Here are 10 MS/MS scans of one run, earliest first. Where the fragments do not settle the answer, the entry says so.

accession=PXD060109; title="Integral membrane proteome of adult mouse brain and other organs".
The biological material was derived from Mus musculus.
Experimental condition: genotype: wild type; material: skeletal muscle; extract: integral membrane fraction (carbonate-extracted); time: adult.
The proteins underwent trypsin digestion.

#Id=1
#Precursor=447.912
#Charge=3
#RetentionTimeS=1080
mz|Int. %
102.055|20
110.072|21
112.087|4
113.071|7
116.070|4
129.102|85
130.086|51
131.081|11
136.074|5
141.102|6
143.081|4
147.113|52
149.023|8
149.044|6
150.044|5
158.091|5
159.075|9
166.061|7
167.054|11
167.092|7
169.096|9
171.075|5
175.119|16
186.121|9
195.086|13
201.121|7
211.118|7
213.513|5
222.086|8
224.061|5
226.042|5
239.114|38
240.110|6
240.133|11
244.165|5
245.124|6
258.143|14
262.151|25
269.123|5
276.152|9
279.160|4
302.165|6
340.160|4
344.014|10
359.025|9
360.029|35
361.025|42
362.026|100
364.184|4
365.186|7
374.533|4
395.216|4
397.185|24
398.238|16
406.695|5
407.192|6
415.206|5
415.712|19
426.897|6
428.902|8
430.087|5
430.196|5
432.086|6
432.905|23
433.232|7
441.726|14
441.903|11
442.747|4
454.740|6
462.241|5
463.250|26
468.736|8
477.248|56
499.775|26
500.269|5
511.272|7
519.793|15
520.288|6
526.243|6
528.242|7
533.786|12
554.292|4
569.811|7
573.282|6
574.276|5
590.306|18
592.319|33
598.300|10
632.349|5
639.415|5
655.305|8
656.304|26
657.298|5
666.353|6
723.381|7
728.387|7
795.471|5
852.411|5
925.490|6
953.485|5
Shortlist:
* GTK[Carbamidomethyl]NRPGNALEK (75%)
Ions assigned: [(102.055, "imm E"), (112.087, "imm R-17"), (129.102, "y_1-18"), (130.086, "y_1-17"), (131.081, "a_2"), (147.113, "y_1"), (159.075, "b_2"), (258.143, "y_2-18"), (269.123, "internal-PGN"), (276.152, "y_2"), (340.160, "internal-PGNA"), (428.902, "y_11^3+"), (441.726, "b_8^2+"), (441.903, "precursor-18^3+"), (442.747, "y_8^2+"), (468.736, "b_9-17^2+"), (477.248, "b_9^2+"), (533.786, "b_10^2+"), (592.319, "y_10^2+"), (598.300, "b_11^2+"), (728.387, "y_7"), (925.490, "a_9"), (953.485, "b_9")]

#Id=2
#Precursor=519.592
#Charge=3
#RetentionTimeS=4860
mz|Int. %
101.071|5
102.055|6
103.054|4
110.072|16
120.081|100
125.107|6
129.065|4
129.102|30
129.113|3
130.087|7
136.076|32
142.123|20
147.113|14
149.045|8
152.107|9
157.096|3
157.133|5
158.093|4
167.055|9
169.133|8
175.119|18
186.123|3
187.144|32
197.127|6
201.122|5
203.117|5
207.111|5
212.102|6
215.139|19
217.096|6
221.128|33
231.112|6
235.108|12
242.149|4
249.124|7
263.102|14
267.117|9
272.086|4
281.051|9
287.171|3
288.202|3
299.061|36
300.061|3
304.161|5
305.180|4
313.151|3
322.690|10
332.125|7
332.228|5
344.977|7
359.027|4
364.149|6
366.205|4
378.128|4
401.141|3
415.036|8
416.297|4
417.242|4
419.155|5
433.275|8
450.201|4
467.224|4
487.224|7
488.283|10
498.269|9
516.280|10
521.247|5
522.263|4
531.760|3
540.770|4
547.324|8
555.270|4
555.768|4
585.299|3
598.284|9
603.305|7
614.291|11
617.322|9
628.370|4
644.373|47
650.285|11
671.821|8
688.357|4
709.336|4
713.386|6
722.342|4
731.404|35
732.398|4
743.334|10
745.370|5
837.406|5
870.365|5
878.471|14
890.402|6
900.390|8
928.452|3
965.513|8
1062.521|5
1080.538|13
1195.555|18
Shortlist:
* LTFDS[Formyl]SFSPNTGKK (75%)
* LTFDSS[Formyl]FSPNTGKK (15%)
Protein match: Non-selective voltage-gated ion channel VDAC1 (Vdac1, Q60932)
Position in protein: 110-123
Ions assigned, assuming the first: [(120.081, "imm F"), (129.102, "y_1-18"), (130.087, "y_1-17"), (147.113, "y_1"), (187.144, "a_2"), (197.127, "b_2-18"), (215.139, "b_2"), (287.171, "internal-TGK"), (313.151, "internal-PNT"), (322.690, "y_6^2+"), (332.228, "y_3"), (364.149, "internal-TFD"), (366.205, "y_7^2+"), (378.128, "internal-FDS[Formyl]"), (433.275, "y_4"), (498.269, "internal-PNTGK"), (531.760, "y_10-18^2+"), (540.770, "y_10^2+"), (547.324, "y_5"), (598.284, "y_11^2+"), (644.373, "y_6"), (671.821, "y_12^2+"), (713.386, "y_7-18"), (722.342, "y_13^2+"), (731.404, "y_7"), (878.471, "y_8"), (965.513, "y_9"), (1062.521, "y_10-18"), (1080.538, "y_10"), (1195.555, "y_11")]

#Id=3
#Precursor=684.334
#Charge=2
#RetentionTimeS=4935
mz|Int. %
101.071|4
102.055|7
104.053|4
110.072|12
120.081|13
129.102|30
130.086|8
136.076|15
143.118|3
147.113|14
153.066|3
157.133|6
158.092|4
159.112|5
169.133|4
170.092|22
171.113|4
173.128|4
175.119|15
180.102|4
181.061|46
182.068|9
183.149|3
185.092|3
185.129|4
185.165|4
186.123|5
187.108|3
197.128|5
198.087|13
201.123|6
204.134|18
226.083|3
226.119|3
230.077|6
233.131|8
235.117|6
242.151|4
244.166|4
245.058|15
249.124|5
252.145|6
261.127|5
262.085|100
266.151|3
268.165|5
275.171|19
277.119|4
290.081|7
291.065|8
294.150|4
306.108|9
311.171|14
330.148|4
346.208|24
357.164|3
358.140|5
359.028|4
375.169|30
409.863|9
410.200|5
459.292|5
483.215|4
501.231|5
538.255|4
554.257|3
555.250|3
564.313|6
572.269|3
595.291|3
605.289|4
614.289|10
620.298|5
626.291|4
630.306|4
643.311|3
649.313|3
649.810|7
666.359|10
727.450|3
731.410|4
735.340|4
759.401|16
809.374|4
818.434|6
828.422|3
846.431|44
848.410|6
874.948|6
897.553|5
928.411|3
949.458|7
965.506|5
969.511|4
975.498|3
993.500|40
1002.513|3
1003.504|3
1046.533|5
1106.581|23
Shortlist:
* NM[Oxidation]LFSGT[Formyl]NIAAGK (65%)
* NM[Oxidation]LFS[Formyl]GTNIAAGK (20%)
Ions assigned, assuming the first: [(104.053, "imm M"), (120.081, "imm F"), (129.102, "y_1-18"), (130.086, "y_1-17"), (147.113, "y_1"), (157.133, "internal-IA-28"), (185.129, "internal-IA"), (186.123, "y_2-18"), (187.108, "y_2-17"), (198.087, "b_2-64"), (204.134, "y_2"), (233.131, "internal-M[Oxidation]L-28"), (245.058, "b_2-17"), (261.127, "internal-M[Oxidation]L"), (262.085, "b_2"), (275.171, "y_3"), (311.171, "b_3-64"), (346.208, "y_4"), (358.140, "b_3-17"), (375.169, "b_3"), (459.292, "y_5"), (759.401, "y_8"), (828.422, "y_9-18"), (846.431, "y_9"), (975.498, "y_10-18"), (993.500, "y_10"), (1106.581, "y_11")]

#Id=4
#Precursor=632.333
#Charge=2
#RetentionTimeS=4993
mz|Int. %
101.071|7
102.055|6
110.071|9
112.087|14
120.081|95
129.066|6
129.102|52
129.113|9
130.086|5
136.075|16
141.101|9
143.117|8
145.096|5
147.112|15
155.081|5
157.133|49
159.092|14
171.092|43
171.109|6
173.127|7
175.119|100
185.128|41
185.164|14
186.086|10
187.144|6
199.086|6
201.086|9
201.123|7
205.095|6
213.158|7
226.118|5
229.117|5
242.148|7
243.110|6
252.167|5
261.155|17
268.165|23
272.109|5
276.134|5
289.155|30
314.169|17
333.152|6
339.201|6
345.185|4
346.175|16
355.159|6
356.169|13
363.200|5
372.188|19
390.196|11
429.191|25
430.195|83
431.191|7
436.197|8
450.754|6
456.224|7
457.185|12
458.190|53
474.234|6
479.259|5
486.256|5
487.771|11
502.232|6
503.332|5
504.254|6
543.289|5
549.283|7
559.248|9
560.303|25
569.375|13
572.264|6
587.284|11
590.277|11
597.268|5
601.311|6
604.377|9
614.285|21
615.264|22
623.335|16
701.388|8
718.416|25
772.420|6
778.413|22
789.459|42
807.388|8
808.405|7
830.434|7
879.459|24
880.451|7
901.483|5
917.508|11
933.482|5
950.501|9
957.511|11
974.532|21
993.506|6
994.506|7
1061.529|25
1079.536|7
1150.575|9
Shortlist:
* LAT[Formyl]ATFAGIENK (90%)
Molecular formula: C56H90N14O19
Protein match: Electrogenic aspartate/glutamate antiporter SLC25A12, mitochondrial (Slc25a12, Q8BH59)
Position in protein: 641-652
Ions assigned: [(102.055, "imm E"), (120.081, "imm F"), (129.102, "y_1-18"), (130.086, "y_1-17"), (147.112, "y_1"), (157.133, "a_2"), (185.128, "b_2"), (242.148, "internal-AGI"), (261.155, "y_2"), (276.134, "internal-FAG"), (314.169, "b_3"), (372.188, "y_3-18"), (390.196, "y_3"), (486.256, "b_5"), (560.303, "y_5"), (623.335, "precursor-18^2+"), (778.413, "y_7"), (879.459, "y_8"), (950.501, "y_9"), (1061.529, "y_10-18"), (1079.536, "y_10"), (1150.575, "y_11")]

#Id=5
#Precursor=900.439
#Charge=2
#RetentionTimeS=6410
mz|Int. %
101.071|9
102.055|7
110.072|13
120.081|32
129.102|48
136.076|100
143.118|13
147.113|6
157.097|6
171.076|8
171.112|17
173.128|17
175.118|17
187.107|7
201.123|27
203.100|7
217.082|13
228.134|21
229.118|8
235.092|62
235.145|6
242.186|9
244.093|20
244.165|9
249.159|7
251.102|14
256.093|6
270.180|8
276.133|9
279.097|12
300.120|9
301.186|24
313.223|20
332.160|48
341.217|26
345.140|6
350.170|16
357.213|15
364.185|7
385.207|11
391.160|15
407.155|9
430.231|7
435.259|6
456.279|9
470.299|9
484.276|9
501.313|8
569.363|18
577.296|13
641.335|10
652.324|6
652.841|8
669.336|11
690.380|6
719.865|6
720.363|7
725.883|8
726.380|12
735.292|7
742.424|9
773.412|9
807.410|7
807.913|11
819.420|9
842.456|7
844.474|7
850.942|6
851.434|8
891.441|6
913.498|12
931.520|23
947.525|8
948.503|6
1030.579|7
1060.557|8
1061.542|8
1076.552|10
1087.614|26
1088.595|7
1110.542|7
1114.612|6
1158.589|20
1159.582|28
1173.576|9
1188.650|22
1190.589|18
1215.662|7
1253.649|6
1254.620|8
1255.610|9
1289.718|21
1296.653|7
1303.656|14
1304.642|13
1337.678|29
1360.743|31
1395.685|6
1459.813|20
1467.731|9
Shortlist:
* LKDIVGSEAFQDYVTD (99%)
Molecular formula: C80H122N18O29
Protein match: Ryanodine receptor 1 (Ryr1, E9PZQ0)
Position in protein: 4071-4086
Ions assigned: [(101.071, "imm Q"), (102.055, "imm E"), (120.081, "imm F"), (136.076, "imm Y"), (217.082, "y_2-18"), (235.092, "y_2"), (242.186, "b_2"), (270.180, "internal-IVG"), (345.140, "internal-GSEA"), (357.213, "b_3"), (364.185, "internal-YVT"), (385.207, "internal-DIVG"), (391.160, "internal-FQD"), (407.155, "internal-QDY"), (456.279, "internal-KDIV"), (470.299, "b_4"), (569.363, "b_5"), (652.324, "b_12^2+"), (842.456, "b_8"), (891.441, "precursor-18^2+"), (913.498, "b_9"), (1060.557, "b_10"), (1303.656, "b_12")]

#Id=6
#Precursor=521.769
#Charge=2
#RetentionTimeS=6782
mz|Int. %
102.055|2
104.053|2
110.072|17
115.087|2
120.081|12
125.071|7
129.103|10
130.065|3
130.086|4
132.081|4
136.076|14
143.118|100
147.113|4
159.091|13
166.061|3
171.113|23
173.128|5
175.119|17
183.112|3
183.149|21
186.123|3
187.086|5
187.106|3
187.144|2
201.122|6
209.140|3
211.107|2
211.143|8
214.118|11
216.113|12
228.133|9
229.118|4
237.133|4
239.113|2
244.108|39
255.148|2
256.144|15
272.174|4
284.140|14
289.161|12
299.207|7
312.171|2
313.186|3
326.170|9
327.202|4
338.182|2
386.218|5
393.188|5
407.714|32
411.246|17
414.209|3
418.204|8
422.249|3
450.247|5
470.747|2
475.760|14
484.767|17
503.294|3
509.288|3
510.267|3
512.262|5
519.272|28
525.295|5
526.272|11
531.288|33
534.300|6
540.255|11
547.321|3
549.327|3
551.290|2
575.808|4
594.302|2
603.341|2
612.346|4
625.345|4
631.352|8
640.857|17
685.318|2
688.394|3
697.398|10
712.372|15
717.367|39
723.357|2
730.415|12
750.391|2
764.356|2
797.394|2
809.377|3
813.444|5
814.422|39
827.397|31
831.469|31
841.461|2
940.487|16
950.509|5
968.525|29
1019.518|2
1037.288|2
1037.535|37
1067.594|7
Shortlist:
* [Formyl]-TVPWLENR (75%)
* T[Formyl]VPWLENR (10%)
Protein match: Alpha-actinin-3 (Actn3, O88990)
Position in protein: 306-313
Ions assigned, assuming the first: [(102.055, "a_1"), (159.091, "imm W"), (175.119, "y_1"), (201.122, "a_2"), (211.107, "b_2-18"), (229.118, "b_2"), (289.161, "y_2"), (326.170, "b_3"), (407.714, "y_6^2+"), (418.204, "y_3"), (531.288, "y_4"), (717.367, "y_5"), (797.394, "y_6-17"), (814.422, "y_6")]

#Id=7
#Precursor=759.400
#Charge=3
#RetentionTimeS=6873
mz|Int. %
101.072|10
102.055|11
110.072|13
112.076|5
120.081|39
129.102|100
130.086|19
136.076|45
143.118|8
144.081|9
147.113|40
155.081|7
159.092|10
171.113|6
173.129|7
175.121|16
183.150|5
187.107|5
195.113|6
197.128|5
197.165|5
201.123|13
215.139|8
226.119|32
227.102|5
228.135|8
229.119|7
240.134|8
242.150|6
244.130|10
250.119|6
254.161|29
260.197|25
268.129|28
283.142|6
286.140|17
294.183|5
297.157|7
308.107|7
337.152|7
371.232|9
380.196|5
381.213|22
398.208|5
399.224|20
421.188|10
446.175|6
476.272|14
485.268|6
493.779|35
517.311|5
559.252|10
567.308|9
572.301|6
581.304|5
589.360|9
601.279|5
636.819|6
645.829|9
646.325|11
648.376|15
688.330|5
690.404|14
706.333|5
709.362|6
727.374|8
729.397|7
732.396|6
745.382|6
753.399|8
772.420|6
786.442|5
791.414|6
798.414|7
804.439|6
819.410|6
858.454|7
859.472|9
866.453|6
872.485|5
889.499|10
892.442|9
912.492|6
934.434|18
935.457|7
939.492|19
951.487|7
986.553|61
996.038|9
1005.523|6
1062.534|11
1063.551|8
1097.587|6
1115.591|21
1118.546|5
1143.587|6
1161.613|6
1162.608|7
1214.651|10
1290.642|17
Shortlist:
* [Formyl]-EKLC[Carbamidomethyl]FLDKVEPQATISEIK (80%)
Ions assigned: [(101.072, "imm Q"), (102.055, "imm E"), (120.081, "imm F"), (129.102, "y_1-18"), (130.086, "y_1-17"), (147.113, "y_1"), (173.129, "internal-IS-28"), (197.128, "internal-TI-18"), (201.123, "internal-IS"), (215.139, "internal-TI"), (226.119, "internal-PQ"), (227.102, "internal-EP"), (229.119, "internal-LD"), (244.130, "internal-DK"), (260.197, "y_2"), (268.129, "b_2-18"), (286.140, "b_2"), (297.157, "internal-PQA"), (308.107, "internal-C[Carbamidomethyl]F"), (371.232, "a_3"), (381.213, "b_3-18"), (399.224, "b_3"), (421.188, "internal-LC[Carbamidomethyl]F"), (476.272, "y_4"), (485.268, "y_9-17^2+"), (493.779, "y_9^2+"), (559.252, "b_4"), (572.301, "b_9-18^2+"), (581.304, "b_9^2+"), (589.360, "y_5"), (636.819, "b_10-18^2+"), (645.829, "b_10^2+"), (646.325, "b_10^2+ iso1"), (690.404, "y_6"), (706.333, "b_5"), (729.397, "y_13^2+"), (753.399, "precursor-18^3+"), (791.414, "a_6"), (819.410, "b_6"), (859.472, "y_15^2+"), (872.485, "y_8-17"), (889.499, "y_8"), (892.442, "b_15-17^2+"), (934.434, "b_7"), (939.492, "y_16^2+"), (986.553, "y_9"), (996.038, "y_17^2+"), (1062.534, "b_8"), (1097.587, "y_10-18"), (1115.591, "y_10"), (1143.587, "b_9-18"), (1161.613, "b_9"), (1162.608, "b_9 iso1"), (1214.651, "y_11"), (1290.642, "b_10")]

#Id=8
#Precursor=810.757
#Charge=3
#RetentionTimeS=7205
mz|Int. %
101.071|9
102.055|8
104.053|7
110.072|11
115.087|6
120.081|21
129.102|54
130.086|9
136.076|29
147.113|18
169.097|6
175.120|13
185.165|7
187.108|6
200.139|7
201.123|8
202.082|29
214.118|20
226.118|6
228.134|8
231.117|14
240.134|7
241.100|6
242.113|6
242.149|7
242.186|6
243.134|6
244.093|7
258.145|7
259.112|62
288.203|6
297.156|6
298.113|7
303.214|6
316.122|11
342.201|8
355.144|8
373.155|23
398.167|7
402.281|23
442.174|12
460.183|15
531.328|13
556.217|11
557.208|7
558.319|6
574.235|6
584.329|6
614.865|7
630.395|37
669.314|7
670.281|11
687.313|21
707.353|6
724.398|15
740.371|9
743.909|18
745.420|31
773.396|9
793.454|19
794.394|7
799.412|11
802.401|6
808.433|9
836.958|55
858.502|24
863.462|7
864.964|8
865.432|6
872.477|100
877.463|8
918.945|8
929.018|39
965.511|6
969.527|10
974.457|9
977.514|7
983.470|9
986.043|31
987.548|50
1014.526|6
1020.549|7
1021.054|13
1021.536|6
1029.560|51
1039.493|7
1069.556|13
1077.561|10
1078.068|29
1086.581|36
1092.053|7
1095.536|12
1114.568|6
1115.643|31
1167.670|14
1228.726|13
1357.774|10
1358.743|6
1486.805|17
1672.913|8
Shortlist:
* [Formyl]-MVNSNLASVEELKEIDVEVRK (65%)
Ions assigned: [(102.055, "imm E"), (104.053, "imm M"), (129.102, "y_1-18"), (130.086, "y_1-17"), (147.113, "y_1"), (169.097, "internal-SV-18"), (187.108, "internal-SV"), (200.139, "internal-NL-28"), (202.082, "internal-NS"), (214.118, "internal-VN"), (228.134, "internal-NL"), (231.117, "a_2"), (240.134, "internal-KE-18"), (241.100, "b_2-18"), (242.186, "internal-LK"), (243.134, "internal-EL"), (258.145, "internal-KE"), (259.112, "b_2"), (303.214, "y_2"), (355.144, "b_3-18"), (373.155, "b_3"), (402.281, "y_3"), (442.174, "b_4-18"), (460.183, "b_4"), (531.328, "y_4"), (556.217, "b_5-18"), (557.208, "b_5-17"), (558.319, "y_9^2+"), (574.235, "b_5"), (614.865, "y_10^2+"), (630.395, "y_5"), (670.281, "b_6-17"), (687.313, "b_6"), (743.909, "y_12^2+"), (745.420, "y_6"), (793.454, "y_13^2+"), (836.958, "y_14^2+"), (858.502, "y_7"), (863.462, "y_15-18^2+"), (872.477, "y_15^2+"), (929.018, "y_16^2+"), (969.527, "y_8-18"), (986.043, "y_17^2+"), (987.548, "y_8"), (1020.549, "y_18-18^2+"), (1021.054, "y_18-17^2+"), (1029.560, "y_18^2+"), (1077.561, "y_19-18^2+"), (1078.068, "y_19-17^2+"), (1086.581, "y_19^2+"), (1115.643, "y_9"), (1228.726, "y_10"), (1357.774, "y_11"), (1486.805, "y_12"), (1672.913, "y_14")]

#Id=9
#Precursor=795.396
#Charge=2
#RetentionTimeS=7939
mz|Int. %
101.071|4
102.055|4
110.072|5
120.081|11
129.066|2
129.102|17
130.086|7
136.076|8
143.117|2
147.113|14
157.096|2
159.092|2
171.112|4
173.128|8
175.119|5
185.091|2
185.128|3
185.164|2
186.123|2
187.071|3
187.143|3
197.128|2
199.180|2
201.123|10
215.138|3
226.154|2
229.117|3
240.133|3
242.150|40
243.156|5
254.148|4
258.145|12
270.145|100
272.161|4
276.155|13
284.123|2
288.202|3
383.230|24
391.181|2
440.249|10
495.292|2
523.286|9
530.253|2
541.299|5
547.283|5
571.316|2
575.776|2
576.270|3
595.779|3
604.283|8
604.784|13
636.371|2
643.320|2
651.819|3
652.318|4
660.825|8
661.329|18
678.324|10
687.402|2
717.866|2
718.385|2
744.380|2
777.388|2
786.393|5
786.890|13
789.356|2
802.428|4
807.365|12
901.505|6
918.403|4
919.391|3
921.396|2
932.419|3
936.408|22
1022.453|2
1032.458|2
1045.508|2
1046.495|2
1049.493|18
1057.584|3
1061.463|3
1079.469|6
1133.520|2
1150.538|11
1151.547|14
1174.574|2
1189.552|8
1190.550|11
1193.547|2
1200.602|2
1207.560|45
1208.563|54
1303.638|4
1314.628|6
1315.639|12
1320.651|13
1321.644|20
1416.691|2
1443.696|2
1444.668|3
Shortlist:
* [Formyl]-AGLLGTLEEMRDEK (85%)
Molecular formula: C66H112N18O25S
Protein match: Myosin-4 (Myh4, Q5SX39)
Position in protein: 771-784
Ions assigned: [(102.055, "imm E"), (129.066, "a_2"), (129.102, "y_1-18"), (130.086, "y_1-17"), (143.117, "internal-GL-28"), (147.113, "y_1"), (171.112, "internal-GL"), (187.143, "internal-TL-28"), (197.128, "internal-TL-18"), (215.138, "internal-TL"), (242.150, "a_3"), (254.148, "internal-LGT-18"), (258.145, "y_2-18"), (270.145, "b_3"), (272.161, "internal-LGT"), (276.155, "y_2"), (383.230, "b_4"), (391.181, "y_3"), (440.249, "b_5"), (523.286, "b_6-18"), (530.253, "y_4-17"), (541.299, "b_6"), (547.283, "y_4"), (575.776, "y_9^2+"), (604.283, "y_10^2+"), (636.371, "b_7-18"), (651.819, "y_11-18^2+"), (652.318, "y_11-17^2+"), (660.825, "y_11^2+"), (678.324, "y_5"), (786.393, "precursor-18^2+"), (789.356, "y_6-18"), (807.365, "y_6"), (918.403, "y_7-18"), (936.408, "y_7"), (1032.458, "y_8-17"), (1049.493, "y_8"), (1133.520, "y_9-17"), (1150.538, "y_9"), (1151.547, "y_9 iso1"), (1189.552, "y_10-18"), (1190.550, "y_10-18 iso1"), (1207.560, "y_10"), (1208.563, "y_10 iso1"), (1314.628, "b_12"), (1320.651, "y_11"), (1321.644, "y_11 iso1"), (1416.691, "y_12-17")]

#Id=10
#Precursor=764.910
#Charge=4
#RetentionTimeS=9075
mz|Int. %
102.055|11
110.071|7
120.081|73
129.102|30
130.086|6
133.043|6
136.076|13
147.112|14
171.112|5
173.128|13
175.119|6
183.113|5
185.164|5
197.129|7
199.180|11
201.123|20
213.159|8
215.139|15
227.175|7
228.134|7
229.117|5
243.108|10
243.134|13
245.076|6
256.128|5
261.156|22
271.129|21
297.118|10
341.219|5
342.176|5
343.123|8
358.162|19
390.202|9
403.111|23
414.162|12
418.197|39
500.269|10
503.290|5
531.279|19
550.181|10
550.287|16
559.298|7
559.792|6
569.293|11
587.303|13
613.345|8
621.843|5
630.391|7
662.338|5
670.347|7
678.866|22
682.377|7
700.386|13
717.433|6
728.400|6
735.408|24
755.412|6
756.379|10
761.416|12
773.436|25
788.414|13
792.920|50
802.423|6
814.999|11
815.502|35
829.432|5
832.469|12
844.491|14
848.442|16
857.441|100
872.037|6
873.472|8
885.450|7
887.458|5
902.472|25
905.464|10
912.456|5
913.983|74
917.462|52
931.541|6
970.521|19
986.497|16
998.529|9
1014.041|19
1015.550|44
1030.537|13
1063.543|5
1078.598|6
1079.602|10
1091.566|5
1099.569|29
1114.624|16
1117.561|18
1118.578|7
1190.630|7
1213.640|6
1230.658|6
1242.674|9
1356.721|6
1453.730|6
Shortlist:
* [Formyl]-ELFLKEEISLLEDLNQVIENRLENK (90%)
Molecular formula: C135H222N34O46
Protein match: Sarcalumenin (Srl, Q7TQ48)
Position in protein: 304-328
Ions assigned: [(102.055, "imm E"), (120.081, "imm F"), (129.102, "y_1-18"), (130.086, "y_1-17"), (147.112, "y_1"), (173.128, "internal-IS-28"), (183.113, "internal-IS-18"), (185.164, "internal-VI-28"), (199.180, "internal-LL-28"), (201.123, "internal-IS"), (213.159, "internal-VI"), (227.175, "internal-LL"), (228.134, "internal-LN"), (229.117, "internal-DL"), (243.108, "internal-NQ"), (243.134, "a_2"), (245.076, "internal-ED"), (261.156, "y_2"), (271.129, "b_2"), (341.219, "internal-QVI"), (342.176, "internal-NQV"), (358.162, "internal-LED"), (390.202, "y_3"), (418.197, "b_3"), (500.269, "internal-LKEE"), (503.290, "y_4"), (531.279, "b_4"), (550.287, "b_9-18^2+"), (559.298, "b_9^2+"), (621.843, "y_10^2+"), (670.347, "y_11-17^2+"), (678.866, "y_11^2+"), (735.408, "y_12^2+"), (755.412, "y_6-18"), (773.436, "y_6"), (788.414, "b_6"), (792.920, "y_13^2+"), (848.442, "y_14-18^2+"), (857.441, "y_14^2+"), (885.450, "y_7-17"), (902.472, "y_7"), (905.464, "y_15-17^2+"), (913.983, "y_15^2+"), (917.462, "b_7"), (970.521, "y_16^2+"), (998.529, "y_8-17"), (1014.041, "y_17^2+"), (1015.550, "y_8"), (1030.537, "b_8"), (1099.569, "b_9-18"), (1114.624, "y_9"), (1117.561, "b_9"), (1190.630, "b_20-18^2+"), (1213.640, "b_10-17"), (1230.658, "b_10"), (1242.674, "y_10"), (1356.721, "y_11")]